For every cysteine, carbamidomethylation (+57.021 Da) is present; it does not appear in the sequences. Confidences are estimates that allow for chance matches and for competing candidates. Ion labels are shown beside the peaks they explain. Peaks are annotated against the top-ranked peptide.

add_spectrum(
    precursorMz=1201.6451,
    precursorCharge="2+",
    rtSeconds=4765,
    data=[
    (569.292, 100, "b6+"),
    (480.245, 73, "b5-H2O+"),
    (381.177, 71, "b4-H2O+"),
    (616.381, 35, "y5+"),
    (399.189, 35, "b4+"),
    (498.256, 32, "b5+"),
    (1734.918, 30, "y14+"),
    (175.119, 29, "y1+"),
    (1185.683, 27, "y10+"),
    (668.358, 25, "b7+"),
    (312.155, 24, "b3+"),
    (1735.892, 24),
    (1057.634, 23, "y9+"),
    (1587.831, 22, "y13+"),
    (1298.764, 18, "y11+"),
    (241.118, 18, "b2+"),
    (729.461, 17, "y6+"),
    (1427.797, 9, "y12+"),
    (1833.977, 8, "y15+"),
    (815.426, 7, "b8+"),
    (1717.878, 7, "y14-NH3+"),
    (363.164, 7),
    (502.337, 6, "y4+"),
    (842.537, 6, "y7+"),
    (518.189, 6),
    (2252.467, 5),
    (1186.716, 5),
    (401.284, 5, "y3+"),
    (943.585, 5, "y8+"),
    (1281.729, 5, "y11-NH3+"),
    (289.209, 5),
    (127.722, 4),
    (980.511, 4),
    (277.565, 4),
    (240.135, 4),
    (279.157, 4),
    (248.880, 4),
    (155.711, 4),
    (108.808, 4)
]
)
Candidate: [Delta:H(2)C(2)]-VDASVAVFCEIQNTLINTLIR [0.90]
Precursor error: +3.4 ppm
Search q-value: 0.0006
Protein: Short/branched chain specific acyl-CoA dehydrogenase, mitochondrial (ACADSB, P45954)
Taxon: Homo sapiens
Observed mass: 2401.276 Da
Residues whose order the peaks leave open: V1-D2

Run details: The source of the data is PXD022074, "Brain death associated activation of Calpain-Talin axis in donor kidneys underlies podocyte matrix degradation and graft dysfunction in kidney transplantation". This one is from Homo sapiens. Sample conditions: run type: fraction series; material: kidney cortex biopsy, pooled; fraction: gel slice 15. Peptides were produced with trypsin as the protease. Spectra from Q Exactive HF.